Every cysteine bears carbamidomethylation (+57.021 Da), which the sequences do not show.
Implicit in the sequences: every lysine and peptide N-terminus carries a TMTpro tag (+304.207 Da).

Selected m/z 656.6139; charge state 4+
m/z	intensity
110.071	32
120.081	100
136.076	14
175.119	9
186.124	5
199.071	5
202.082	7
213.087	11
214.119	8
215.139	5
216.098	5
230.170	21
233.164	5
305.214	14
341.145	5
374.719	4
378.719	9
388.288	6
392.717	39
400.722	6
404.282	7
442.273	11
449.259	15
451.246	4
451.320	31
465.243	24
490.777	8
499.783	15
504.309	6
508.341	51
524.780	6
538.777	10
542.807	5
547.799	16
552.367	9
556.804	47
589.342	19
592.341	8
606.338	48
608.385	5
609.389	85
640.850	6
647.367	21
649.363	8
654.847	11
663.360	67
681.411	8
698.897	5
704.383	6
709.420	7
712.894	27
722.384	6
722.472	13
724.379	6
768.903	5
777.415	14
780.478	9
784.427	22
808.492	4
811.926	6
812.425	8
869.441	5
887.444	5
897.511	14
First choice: VNEHITNVNVESNFITGK
Estimated probability: 0.99
Molecular formula: C103[13C]14H189N27[15N]4O36
Precursor mass error: +0.1 ppm
Cleavages seen: 14 of 17
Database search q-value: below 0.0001
Protein: Leiomodin-2 (LMOD2, Q6P5Q4)
Residues: 266-283
Taxon: Homo sapiens
Precursor neutral mass: 2622.426 Da
Annotation: y1 = 451.320; y2 = 508.341; y3 = 609.389; y4 = 722.472; b1 = 404.282; b3 = 647.367; b4 = 784.427; b4++ = 392.717; b5 = 897.511; b5++ = 449.259; b6++ = 499.783; b7++ = 556.804; b8++ = 606.338; b9++ = 663.360; b10++ = 712.894; b11++ = 777.415; b6-H2O++ = 490.777; b7-H2O++ = 547.799; b9-NH3++ = 654.847; b10-NH3++ = 704.383; b11-NH3++ = 768.903; b12-H2O++ = 811.926; b12-NH3++ = 812.425; b13-NH3++ = 869.441; NV-CO internal = 186.124; SN internal = 202.082; NV internal = 214.119; IT internal = 215.139; TN internal = 216.098; imm. H = 110.071; imm. F = 120.081; intact tag = 305.214

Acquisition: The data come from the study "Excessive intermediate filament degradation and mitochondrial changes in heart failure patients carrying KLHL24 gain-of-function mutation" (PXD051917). Sample from Homo sapiens. Digestion protease: trypsin. Spectra were acquired by HCD fragmentation; the instrument was Orbitrap Exploris 480.